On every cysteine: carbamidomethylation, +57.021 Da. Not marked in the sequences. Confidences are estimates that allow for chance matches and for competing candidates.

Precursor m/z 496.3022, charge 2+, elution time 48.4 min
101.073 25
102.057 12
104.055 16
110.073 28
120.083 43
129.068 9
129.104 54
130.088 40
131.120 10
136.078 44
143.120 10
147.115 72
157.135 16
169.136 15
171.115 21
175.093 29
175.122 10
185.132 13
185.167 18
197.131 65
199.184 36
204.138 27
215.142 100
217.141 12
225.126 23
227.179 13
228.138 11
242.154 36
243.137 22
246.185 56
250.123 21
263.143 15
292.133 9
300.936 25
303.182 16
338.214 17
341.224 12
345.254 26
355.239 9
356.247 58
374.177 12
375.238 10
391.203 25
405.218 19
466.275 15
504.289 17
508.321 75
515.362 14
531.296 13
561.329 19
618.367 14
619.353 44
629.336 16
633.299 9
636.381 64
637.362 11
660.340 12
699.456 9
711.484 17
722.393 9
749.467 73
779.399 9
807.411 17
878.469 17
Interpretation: ELLQYVVK, probability 99%
Calculated monoisotopic mass: 990.5750 Da | Error: +15.0 ppm | Share of listed intensity explained: 59% | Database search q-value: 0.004 | From protein: Cupin (BTBSAS_40007, A0A1D2K3K9) | Taxon: Brochothrix thermosphacta | Precursor neutral mass: 990.590 Da | Residues whose order the peaks leave open: E1-L2
Peaks accounted for:
101.073 25 immonium Q
102.057 12 a1
104.055 16 none
110.073 28 none
120.083 43 none
129.068 9 none
129.104 54 y1-H2O
130.088 40 y1-NH3
131.120 10 none
136.078 44 immonium Y
143.120 10 none
147.115 72 y1
157.135 16 none
169.136 15 none
171.115 21 none
175.093 29 none
175.122 10 none
185.132 13 none
185.167 18 none
197.131 65 none
199.184 36 internal-LL-CO
204.138 27 none
215.142 100 a2
217.141 12 none
225.126 23 b2-H2O
227.179 13 internal-LL
228.138 11 none
242.154 36 internal-LQ
243.137 22 b2
246.185 56 y2
250.123 21 none
263.143 15 internal-YV
292.133 9 internal-QY
300.936 25 none
303.182 16 none
338.214 17 b3-H2O
341.224 12 none
345.254 26 y3
355.239 9 internal-LLQ
356.247 58 none
374.177 12 none
375.238 10 y6++
391.203 25 internal-QYV
405.218 19 internal-LQY
466.275 15 b4-H2O
504.289 17 internal-LQYV
508.321 75 y4
515.362 14 none
531.296 13 none
561.329 19 none
618.367 14 none
619.353 44 y5-NH3
629.336 16 b5-H2O
633.299 9 none
636.381 64 y5
637.362 11 none
660.340 12 none
699.456 9 none
711.484 17 none
722.393 9 none
749.467 73 y6
779.399 9 none
807.411 17 none
878.469 17 none

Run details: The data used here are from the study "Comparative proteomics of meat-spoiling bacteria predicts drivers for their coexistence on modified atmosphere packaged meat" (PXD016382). The sample: material: bacterial cells; medium: meat simulation medium; time: exponential growth phase. For digestion, trypsin was used. Mass spectrometer: Q Exactive HF-X. Fragmentation method: HCD.